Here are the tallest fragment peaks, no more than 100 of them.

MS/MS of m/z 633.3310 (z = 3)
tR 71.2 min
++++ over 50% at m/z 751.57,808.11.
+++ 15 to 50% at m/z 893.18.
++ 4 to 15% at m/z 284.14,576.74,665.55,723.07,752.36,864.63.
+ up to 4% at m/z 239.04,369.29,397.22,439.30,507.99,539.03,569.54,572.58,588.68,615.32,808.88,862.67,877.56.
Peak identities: y7 877.56 | y7²⁺ 439.30 | y8²⁺ +H 507.99 | y9²⁺ +E 572.58 | y10²⁺ +W 665.55 | y11²⁺ +D 723.07 | y12²⁺ +G 751.57 | y13²⁺ +I 808.11 | y14²⁺ +I 864.63 | y14³⁺ 576.74 | y15²⁺ +G 893.18 | b3 +LGI 284.14 | b4 +I 397.22 | a4 369.29
Sequences that fit:
  LGIIGDWEHPYLTLDR, 99%
Chemical formula: C88H132N22O25 | Monoisotopic mass: 1896.9734 Da | Explained intensity: 93% | Backbone bonds with an ion: 9 of 15

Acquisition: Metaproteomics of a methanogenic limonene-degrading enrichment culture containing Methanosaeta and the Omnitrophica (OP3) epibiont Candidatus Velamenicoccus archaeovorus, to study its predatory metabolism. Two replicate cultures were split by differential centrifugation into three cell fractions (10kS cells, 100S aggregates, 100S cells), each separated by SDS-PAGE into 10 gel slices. Sample conditions: run type: fraction series; organism: Methanosaeta and Candidatus Velamenicoccus archaeovorus (enrichment culture); material: cells; medium: methanogenic medium with limonene as carbon source; extract: 10 000 S pellet (10kS cells); fraction: gel slice 01. The proteins were cleaved with trypsin. Fragmentation by CID; spectra measured on LTQ Orbitrap Velos. Fragment masses are of low resolution, good to about 0.5 m/z.